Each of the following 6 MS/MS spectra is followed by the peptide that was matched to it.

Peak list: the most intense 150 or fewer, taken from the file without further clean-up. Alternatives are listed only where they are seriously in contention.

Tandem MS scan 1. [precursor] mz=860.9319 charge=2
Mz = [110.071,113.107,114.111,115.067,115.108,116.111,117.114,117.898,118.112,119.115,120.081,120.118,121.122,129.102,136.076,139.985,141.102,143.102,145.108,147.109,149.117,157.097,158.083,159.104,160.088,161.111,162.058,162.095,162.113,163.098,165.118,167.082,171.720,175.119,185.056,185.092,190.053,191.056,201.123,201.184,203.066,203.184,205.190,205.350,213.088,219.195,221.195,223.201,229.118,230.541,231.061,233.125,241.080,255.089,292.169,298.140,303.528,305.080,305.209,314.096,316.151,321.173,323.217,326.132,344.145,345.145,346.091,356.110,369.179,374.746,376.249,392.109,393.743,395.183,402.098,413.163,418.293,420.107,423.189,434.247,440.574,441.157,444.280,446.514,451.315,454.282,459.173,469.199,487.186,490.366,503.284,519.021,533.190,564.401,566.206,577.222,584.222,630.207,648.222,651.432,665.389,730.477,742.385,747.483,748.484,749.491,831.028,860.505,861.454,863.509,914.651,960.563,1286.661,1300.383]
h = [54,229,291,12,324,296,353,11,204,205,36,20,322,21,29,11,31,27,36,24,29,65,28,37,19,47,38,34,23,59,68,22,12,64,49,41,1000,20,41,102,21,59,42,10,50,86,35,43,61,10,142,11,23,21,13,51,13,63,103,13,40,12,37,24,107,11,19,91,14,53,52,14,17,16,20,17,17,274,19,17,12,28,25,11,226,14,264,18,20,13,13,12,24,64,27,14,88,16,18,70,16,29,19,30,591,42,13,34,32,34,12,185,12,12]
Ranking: {"(+42.01)-M(+15.99)DDLDLPDPSLK(+304.21)": 0.99}
Bond coverage: 11 of 11; Species: Phaeodactylum tricornutum
Assignments:
113.107,reporter ion
114.111,reporter ion
115.108,reporter ion
116.111,reporter ion
117.114,reporter ion
118.112,reporter ion
119.115,reporter ion
120.118,reporter ion
121.122,reporter ion
157.097,internal-PS-CO
162.058,a1
167.082,internal-PS-H2O
185.092,internal-PS
190.053,b1
191.056,b1 M+1
201.123,internal-SL
203.066,internal-DD-CO
213.088,internal-PD
229.118,internal-DL
231.061,internal-DD
241.080,b2-CH4SO
305.080,b2
344.145,internal-DDL
345.145,internal-DDL M+1
356.110,b3-CH4SO
392.109,a3
402.098,b3-H2O
420.107,b3
451.315,y1
459.173,internal-DDLD
533.190,b4
564.401,y2
584.222,b5-CH4SO
630.207,b5-H2O
648.222,b5
651.432,y3
730.477,y4-H2O
748.484,y4
749.491,y4 M+1
863.509,y5
960.563,y6

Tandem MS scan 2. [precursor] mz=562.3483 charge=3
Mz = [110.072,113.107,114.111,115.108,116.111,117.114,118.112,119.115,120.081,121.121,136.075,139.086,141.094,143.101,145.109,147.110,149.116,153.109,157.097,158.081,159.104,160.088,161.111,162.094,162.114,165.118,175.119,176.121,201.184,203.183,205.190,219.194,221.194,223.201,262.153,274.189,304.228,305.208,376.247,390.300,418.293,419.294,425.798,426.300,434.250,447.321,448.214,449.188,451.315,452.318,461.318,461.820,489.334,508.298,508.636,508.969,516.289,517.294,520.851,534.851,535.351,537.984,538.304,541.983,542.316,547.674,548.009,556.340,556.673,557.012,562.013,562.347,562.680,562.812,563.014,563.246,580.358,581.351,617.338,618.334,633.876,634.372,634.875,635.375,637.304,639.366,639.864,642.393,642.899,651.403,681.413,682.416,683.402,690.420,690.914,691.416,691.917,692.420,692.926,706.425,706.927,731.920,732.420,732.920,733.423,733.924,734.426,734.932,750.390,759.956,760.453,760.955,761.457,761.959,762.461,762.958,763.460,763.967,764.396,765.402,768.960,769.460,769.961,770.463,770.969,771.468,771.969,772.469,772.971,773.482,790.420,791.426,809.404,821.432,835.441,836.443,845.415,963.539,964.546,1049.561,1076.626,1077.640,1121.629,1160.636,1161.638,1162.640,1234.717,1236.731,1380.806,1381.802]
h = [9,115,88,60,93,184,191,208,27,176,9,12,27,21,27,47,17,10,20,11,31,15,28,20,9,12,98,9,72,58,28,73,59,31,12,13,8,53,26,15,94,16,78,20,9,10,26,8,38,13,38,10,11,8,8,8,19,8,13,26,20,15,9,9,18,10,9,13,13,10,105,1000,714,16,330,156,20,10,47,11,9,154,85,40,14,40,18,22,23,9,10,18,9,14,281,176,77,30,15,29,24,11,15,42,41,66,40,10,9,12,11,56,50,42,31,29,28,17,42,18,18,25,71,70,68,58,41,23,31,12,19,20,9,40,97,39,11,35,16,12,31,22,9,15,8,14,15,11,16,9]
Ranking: {"(+304.21)-IK(+304.21)AFTNQVR": 0.99}
Bond coverage: 8 of 8
Assignments:
113.107,reporter ion
114.111,reporter ion
115.108,reporter ion
116.111,reporter ion
117.114,reporter ion
118.112,reporter ion
119.115,reporter ion
121.121,reporter ion
175.119,y1
176.121,y1 M+1
274.189,y2
305.208,cleaved tag
390.300,a1
418.293,b1
419.294,b1 M+1
425.798,b2++
426.300,b2++ M+1
461.318,b3++
461.820,b3++ M+1
516.289,y4
517.294,y4 M+1
534.851,b4++
535.351,b4++ M+1
556.340,precursor-H2O+++
556.673,precursor-H2O+++ M+1
557.012,precursor-H2O+++ M+2
562.347,precursor+++
562.680,precursor+++ M+1
563.014,precursor+++ M+2
617.338,y5
633.876,b6-NH3++
634.372,y8++
634.875,y8++ M+1
635.375,y8++ M+2
642.393,b6++
642.899,b6++ M+1
706.425,b7++
706.927,b7++ M+1
764.396,y6
765.402,y6 M+1
835.441,y7
836.443,y7 M+1

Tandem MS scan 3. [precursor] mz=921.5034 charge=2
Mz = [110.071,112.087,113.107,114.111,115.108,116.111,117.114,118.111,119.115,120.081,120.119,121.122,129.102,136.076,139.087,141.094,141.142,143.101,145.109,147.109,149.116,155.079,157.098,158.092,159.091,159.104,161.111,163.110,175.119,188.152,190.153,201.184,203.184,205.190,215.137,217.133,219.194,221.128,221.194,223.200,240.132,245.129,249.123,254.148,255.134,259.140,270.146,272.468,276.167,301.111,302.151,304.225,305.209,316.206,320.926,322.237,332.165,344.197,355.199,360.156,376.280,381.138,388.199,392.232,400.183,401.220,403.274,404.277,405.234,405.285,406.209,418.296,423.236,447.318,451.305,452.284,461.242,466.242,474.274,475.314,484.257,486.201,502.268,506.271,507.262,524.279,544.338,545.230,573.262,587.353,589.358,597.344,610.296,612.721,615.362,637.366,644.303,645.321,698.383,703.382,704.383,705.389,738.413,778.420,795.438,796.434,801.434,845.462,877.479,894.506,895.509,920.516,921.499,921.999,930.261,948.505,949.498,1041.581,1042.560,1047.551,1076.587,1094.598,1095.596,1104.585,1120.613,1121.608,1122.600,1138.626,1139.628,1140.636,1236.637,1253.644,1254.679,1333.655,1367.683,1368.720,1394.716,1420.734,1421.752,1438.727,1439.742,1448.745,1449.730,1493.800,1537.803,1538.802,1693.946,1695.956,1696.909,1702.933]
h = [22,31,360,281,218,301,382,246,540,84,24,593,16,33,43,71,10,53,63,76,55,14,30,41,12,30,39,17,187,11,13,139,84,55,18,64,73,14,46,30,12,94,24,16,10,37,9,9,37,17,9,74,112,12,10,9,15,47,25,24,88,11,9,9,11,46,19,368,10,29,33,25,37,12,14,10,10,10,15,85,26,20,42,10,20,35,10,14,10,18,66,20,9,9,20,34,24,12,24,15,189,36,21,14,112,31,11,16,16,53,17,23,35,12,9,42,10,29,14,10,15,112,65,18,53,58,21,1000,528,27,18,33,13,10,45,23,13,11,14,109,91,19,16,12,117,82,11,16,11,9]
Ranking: {"(+304.21)-VANDPFVGTLTFTR": 0.99}
Bond coverage: 13 of 13; Species: Phaeodactylum tricornutum
Assignments:
112.087,immonium R-NH3
113.107,reporter ion
114.111,reporter ion
115.108,reporter ion
116.111,reporter ion
117.114,reporter ion
118.111,reporter ion
119.115,reporter ion
120.119,reporter ion
121.122,reporter ion
129.102,internal-VG-CO
157.098,internal-VG
158.092,y1-NH3
175.119,y1
215.137,internal-TL
217.133,internal-PF-CO
221.128,internal-TF-CO
245.129,internal-PF
249.123,internal-TF
259.140,y2-NH3
276.167,y2
301.111,internal-AND
305.209,cleaved tag
344.197,internal-PFV
360.156,internal-DPF
376.280,a1
401.220,internal-PFVG
404.277,b1
406.209,y3-NH3
423.236,y3
447.318,a2
475.314,b2
502.268,internal-PFVGT
506.271,y4-H2O
507.262,y4-NH3
524.279,y4
589.358,b3
637.366,y5
704.383,b4
705.389,b4 M+1
738.413,y6
778.420,y7-NH3
795.438,y7
796.434,y7 M+1
801.434,b5
877.479,y8-NH3
894.506,y8
895.509,y8 M+1
920.516,a6
921.499,precursor++
921.999,precursor++ M+1
948.505,b6
1041.581,y9
1104.585,b8
1120.613,y10-H2O
1121.608,y10-NH3
1138.626,y10
1139.628,y10 M+1
1140.636,y10 M+2
1236.637,y11-NH3
1253.644,y11
1367.683,y12
1420.734,y13-H2O
1438.727,y13
1439.742,y13 M+1

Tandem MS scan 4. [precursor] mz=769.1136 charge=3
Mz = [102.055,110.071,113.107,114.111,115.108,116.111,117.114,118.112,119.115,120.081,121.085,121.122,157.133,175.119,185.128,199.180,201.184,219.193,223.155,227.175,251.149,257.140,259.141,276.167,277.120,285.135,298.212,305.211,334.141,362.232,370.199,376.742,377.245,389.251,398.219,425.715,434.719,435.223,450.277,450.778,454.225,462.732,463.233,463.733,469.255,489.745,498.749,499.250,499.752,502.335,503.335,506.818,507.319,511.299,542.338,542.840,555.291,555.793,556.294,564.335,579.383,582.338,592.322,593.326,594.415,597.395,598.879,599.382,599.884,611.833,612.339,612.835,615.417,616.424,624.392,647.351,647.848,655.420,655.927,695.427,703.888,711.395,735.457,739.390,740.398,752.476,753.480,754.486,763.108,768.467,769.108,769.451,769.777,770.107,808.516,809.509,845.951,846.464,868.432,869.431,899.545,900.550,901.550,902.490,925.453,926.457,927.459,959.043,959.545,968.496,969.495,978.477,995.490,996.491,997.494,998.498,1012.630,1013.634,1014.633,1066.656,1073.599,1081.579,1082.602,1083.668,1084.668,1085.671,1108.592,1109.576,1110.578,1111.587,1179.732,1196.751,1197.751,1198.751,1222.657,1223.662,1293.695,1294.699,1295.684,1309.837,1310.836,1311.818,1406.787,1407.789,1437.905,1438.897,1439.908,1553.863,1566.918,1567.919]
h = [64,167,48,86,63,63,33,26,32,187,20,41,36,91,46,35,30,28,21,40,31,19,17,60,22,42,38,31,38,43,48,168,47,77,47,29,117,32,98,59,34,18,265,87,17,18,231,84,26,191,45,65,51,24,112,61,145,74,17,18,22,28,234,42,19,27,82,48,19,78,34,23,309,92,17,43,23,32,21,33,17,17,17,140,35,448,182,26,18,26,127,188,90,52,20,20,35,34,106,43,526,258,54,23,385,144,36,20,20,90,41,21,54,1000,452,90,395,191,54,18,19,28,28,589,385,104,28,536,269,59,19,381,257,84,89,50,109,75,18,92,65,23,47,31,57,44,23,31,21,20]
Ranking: {"(+304.21)-GTEFEGAIIALFHLLITR": 0.99}
Bond coverage: 16 of 17; Species: Phaeodactylum tricornutum
Assignments:
102.055,immonium E
110.071,immonium H
113.107,reporter ion
114.111,reporter ion
115.108,reporter ion
116.111,reporter ion
117.114,reporter ion
118.112,reporter ion
119.115,reporter ion
121.122,reporter ion
157.133,internal-AI-CO
175.119,y1
185.128,internal-AI
199.180,internal-II-CO
223.155,internal-HL-CO
227.175,internal-II
251.149,internal-HL
257.140,internal-FH-CO
259.141,y2-NH3
276.167,y2
277.120,internal-EF
285.135,internal-FH
298.212,internal-AII
305.211,cleaved tag
334.141,internal-FEG
362.232,b1
376.742,y6++
377.245,y6++ M+1
389.251,y3
398.219,internal-LFH
450.277,y7++
450.778,y7++ M+1
469.255,internal-ALFH
502.335,y4
503.335,y4 M+1
506.818,y8++
507.319,y8++ M+1
511.299,internal-LFHL
542.338,y9++
542.840,y9++ M+1
564.335,a3
592.322,b3
593.326,b3 M+1
598.879,y10++
599.382,y10++ M+1
599.884,y10++ M+2
615.417,y5
616.424,y5 M+1
655.420,y11++
655.927,y11++ M+1
711.395,a4
735.457,y6-NH3
739.390,b4
740.398,b4 M+1
752.476,y6
753.480,y6 M+1
754.486,y6 M+2
763.108,precursor-H2O+++
769.108,precursor+++
845.951,b13++
868.432,b5
869.431,b5 M+1
899.545,y7
900.550,y7 M+1
901.550,y7 M+2
902.490,b14++
925.453,b6
926.457,b6 M+1
927.459,b6 M+2
959.043,b15++
959.545,b15++ M+1
968.496,a7
969.495,a7 M+1
978.477,b7-H2O
996.491,b7
997.494,b7 M+1
998.498,b7 M+2
1012.630,y8
1013.634,y8 M+1
1014.633,y8 M+2
1081.579,a8
1083.668,y9
1084.668,y9 M+1
1085.671,y9 M+2
1109.576,b8
1110.578,b8 M+1
1111.587,b8 M+2
1179.732,y10-NH3
1196.751,y10
1197.751,y10 M+1
1198.751,y10 M+2
1222.657,b9
1223.662,b9 M+1
1293.695,b10
1294.699,b10 M+1
1309.837,y11
1310.836,y11 M+1
1406.787,b11
1407.789,b11 M+1
1437.905,y13
1438.897,y13 M+1
1439.908,y13 M+2
1553.863,b12
1566.918,y14
1567.919,y14 M+1

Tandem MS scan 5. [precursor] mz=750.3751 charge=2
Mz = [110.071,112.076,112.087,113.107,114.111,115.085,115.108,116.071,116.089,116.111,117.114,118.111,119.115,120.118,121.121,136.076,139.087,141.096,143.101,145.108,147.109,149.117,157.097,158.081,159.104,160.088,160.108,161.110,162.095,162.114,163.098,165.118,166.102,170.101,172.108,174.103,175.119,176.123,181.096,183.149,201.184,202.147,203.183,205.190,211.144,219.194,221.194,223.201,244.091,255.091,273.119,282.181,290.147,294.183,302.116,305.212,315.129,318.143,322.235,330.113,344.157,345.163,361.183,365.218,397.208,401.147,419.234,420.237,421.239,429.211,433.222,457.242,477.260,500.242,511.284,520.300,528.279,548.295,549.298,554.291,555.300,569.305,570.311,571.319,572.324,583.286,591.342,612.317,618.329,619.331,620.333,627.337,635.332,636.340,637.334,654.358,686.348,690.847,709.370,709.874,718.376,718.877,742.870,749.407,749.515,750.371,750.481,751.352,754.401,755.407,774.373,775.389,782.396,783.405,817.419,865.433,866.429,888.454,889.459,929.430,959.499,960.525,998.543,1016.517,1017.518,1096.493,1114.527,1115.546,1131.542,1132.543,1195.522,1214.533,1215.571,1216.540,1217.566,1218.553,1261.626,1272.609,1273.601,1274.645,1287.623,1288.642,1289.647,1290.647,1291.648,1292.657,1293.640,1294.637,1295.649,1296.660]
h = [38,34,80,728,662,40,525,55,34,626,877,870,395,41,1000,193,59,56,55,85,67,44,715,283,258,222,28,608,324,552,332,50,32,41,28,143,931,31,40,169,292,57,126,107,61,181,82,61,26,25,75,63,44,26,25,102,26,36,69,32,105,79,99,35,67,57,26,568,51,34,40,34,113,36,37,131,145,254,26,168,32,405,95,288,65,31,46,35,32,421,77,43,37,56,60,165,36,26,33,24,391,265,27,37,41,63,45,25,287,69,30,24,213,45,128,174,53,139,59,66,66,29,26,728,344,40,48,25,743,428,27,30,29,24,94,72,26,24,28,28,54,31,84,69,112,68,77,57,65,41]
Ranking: {"(+304.21)-DGAAYM(+15.99)PIADR": 0.99}
Bond coverage: 9 of 10; Species: Phaeodactylum tricornutum
Assignments:
112.087,immonium R-NH3
113.107,reporter ion
114.111,reporter ion
115.108,reporter ion
116.111,reporter ion
117.114,reporter ion
118.111,reporter ion
119.115,reporter ion
120.118,reporter ion
121.121,reporter ion
136.076,immonium Y
175.119,y1
176.123,y1 M+1
273.119,y2-NH3
282.181,internal-PIA
290.147,y2
305.212,cleaved tag
344.157,y3-NH3
361.183,y3
397.208,internal-PIAD
420.237,b1
421.239,b1 M+1
457.242,y4-NH3
477.260,b2
520.300,a3
548.295,b3
549.298,b3 M+1
554.291,y5-NH3
571.319,y5
572.324,y5 M+1
591.342,a4
619.331,b4
620.333,b4 M+1
654.358,y6-CH4SO
718.376,precursor-CH4SO++
718.877,precursor-CH4SO++ M+1
750.371,precursor++
754.401,a5
755.407,a5 M+1
782.396,b5
783.405,b5 M+1
817.419,y7-CH4SO
865.433,b6-CH4SO
866.429,b6-CH4SO M+1
888.454,y8-CH4SO
889.459,y8-CH4SO M+1
929.430,b6
1016.517,y10-CH4SO
1017.518,y10-CH4SO M+1
1261.626,b10-CH4SO

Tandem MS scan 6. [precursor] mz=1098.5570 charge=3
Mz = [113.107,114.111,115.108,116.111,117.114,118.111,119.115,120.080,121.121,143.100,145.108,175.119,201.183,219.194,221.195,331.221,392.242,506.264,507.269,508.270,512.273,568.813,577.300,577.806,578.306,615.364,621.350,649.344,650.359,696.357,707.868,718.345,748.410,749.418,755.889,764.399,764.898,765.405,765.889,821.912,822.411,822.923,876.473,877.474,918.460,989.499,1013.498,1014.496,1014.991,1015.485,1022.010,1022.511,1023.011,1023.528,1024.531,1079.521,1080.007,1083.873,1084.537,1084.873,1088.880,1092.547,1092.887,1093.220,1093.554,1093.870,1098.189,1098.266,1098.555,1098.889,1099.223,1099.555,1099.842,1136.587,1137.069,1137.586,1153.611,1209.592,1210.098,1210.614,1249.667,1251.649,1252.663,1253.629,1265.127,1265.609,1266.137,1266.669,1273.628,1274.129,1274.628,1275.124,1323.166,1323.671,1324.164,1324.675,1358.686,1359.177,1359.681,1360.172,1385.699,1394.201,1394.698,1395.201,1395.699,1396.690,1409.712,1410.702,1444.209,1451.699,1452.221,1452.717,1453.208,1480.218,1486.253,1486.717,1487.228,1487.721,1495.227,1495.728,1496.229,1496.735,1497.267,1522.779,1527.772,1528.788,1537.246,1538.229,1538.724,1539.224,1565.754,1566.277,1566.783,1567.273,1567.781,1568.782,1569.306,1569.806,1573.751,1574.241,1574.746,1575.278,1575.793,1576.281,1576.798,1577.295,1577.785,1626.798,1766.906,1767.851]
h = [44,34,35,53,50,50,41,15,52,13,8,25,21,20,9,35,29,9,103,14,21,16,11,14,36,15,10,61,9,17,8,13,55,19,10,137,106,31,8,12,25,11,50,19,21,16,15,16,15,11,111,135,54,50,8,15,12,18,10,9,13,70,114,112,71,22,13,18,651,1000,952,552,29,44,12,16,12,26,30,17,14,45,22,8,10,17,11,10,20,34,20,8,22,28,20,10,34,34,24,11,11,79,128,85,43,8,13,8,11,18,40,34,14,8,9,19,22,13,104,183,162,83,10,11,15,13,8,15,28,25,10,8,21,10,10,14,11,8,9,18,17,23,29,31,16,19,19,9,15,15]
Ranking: {"(+304.21)-SDAAVQFIDSALEDNFIFASLSSTERR": 0.99}
Bond coverage: 17 of 26; Species: Phaeodactylum tricornutum
Assignments:
113.107,reporter ion
114.111,reporter ion
115.108,reporter ion
116.111,reporter ion
117.114,reporter ion
118.111,reporter ion
119.115,reporter ion
121.121,reporter ion
175.119,y1
331.221,y2
392.242,b1
507.269,b2
508.270,b2 M+1
577.300,y10++
577.806,y10++ M+1
578.306,b3
621.350,a4
649.344,b4
718.345,y6-NH3
748.410,b5
749.418,b5 M+1
755.889,y13-NH3++
764.399,y13++
764.898,y13++ M+1
765.405,y13++ M+2
821.912,y14++
876.473,b6
877.474,b6 M+1
918.460,y8-NH3
989.499,y9-NH3
1013.498,y18-NH3++
1022.010,y18++
1022.511,y18++ M+1
1023.011,y18++ M+2
1023.528,b7
1024.531,b7 M+1
1079.521,y19++
1092.547,precursor-H2O+++
1092.887,precursor-H2O+++ M+1
1093.220,precursor-H2O+++ M+2
1093.554,precursor-H2O+++ M+3
1098.555,precursor+++
1098.889,precursor+++ M+1
1099.223,precursor+++ M+2
1099.555,precursor+++ M+3
1136.587,y10-NH3
1137.586,y10-NH3 M+1
1153.611,y10
1209.592,y21++
1210.098,y21++ M+1
1249.667,y11-NH3
1251.649,b9
1252.663,b9 M+1
1265.127,y22-NH3++
1266.669,y11
1273.628,y22++
1274.129,y22++ M+1
1274.628,y22++ M+2
1275.124,y22++ M+3
1323.166,y23++
1323.671,y23++ M+1
1324.164,y23++ M+2
1324.675,y23++ M+3
1358.686,y24++
1359.177,y24++ M+1
1359.681,y24++ M+2
1360.172,y24++ M+3
1385.699,y25-NH3++
1394.201,y25++
1394.698,y25++ M+1
1395.201,y25++ M+2
1395.699,y25++ M+3
1409.712,b11
1451.699,y26++
1522.779,b12
1527.772,y13
1528.788,y13 M+1

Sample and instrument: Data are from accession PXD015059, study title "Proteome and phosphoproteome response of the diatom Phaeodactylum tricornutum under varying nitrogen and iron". The sample is from Phaeodactylum tricornutum. enzyme=trypsin. Mass spectrometer: LTQ Orbitrap Velos.